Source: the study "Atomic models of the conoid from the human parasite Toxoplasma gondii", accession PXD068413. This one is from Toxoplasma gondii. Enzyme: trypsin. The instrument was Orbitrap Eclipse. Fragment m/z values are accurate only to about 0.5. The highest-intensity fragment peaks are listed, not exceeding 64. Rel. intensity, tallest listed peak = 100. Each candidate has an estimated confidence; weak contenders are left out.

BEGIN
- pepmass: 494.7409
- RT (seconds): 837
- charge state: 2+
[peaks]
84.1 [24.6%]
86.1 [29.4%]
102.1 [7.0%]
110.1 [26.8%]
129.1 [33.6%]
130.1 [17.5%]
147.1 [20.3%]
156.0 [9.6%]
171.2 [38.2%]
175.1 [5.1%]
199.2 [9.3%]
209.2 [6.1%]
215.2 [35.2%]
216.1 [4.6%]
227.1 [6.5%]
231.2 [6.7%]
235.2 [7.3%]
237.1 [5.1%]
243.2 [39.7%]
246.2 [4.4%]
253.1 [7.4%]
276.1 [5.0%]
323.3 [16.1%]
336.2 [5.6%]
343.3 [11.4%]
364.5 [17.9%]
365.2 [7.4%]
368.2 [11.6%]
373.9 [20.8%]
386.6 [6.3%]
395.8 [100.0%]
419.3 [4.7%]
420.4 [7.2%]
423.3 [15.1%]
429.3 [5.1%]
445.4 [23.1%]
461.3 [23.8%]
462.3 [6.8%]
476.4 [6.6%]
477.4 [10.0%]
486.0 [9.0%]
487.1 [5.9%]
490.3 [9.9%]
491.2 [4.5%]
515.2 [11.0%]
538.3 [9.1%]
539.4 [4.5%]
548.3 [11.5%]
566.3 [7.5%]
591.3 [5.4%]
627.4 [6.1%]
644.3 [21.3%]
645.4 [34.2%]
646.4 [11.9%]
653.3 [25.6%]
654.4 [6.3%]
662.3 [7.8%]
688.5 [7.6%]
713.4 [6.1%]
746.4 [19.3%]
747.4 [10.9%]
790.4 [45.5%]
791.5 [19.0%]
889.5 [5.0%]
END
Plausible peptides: {"VVHDDFEK": "confident, 99%"}
Formula: C44H65N11O15; Calculated mass: 987.4662 Da; Share of listed intensity explained: 44%; Cleavages seen: 7 of 7; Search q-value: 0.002; From protein: Transmembrane protein (TGME49_258730, A0A125YGK6); Protein positions: 102-109; Observed mass: 987.467 Da
Peak annotations:
m/z 147.1: y1
m/z 276.1: y2
m/z 423.3: y3
m/z 538.3: y4
m/z 653.3: y5
m/z 790.4: y6
m/z 395.8: y6^2
m/z 889.5: y7
m/z 445.4: y7^2
m/z 199.2: b2
m/z 336.2: b3
m/z 566.3: b5
m/z 713.4: b6
m/z 129.1: y1-H2O
m/z 548.3: b5-H2O
m/z 171.2: a2
m/z 486.0: precursor-H2O^2
m/z 110.1: immonium H
m/z 654.4: y5 M+1
m/z 791.5: y6 M+1